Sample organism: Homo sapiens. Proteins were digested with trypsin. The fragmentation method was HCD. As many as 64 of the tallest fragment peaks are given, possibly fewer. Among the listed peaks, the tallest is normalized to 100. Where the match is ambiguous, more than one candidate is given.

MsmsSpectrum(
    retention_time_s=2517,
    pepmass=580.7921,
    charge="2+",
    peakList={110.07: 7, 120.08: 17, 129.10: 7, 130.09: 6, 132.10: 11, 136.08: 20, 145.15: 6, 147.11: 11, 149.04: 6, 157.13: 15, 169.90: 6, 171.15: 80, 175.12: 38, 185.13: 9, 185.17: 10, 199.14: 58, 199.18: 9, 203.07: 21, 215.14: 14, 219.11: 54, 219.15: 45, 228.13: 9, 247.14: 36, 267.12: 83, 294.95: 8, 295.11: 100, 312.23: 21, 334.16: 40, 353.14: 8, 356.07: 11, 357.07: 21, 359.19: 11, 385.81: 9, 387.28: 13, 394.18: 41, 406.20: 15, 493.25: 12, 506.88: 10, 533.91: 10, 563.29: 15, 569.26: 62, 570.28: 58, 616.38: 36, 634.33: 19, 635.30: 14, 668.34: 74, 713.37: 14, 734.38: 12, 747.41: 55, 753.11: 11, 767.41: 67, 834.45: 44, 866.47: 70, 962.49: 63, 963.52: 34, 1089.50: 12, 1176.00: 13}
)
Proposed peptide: YMVVVYSSGR (confidence 0.99)
PTMs: none
Formula: C52H81N13O15S
Error: +0.1 ppm
Share of listed intensity explained: 37%
Cleavages seen: 6 of 9
Stretches of unproven order: Y1-M2, S7-G9
Identified fragments:
| m/z | ion |
|---|---|
| 295.11 | b(2) |
| 267.12 | a(2) |
| 668.34 | y(6) |
| 866.47 | y(8) |
| 767.41 | y(7) |
| 569.26 | y(5) |
| 394.18 | b(3) |
| 175.12 | y(1) |
| 136.08 | immonium Y |
| 406.20 | y(4) |
| 493.25 | b(4) |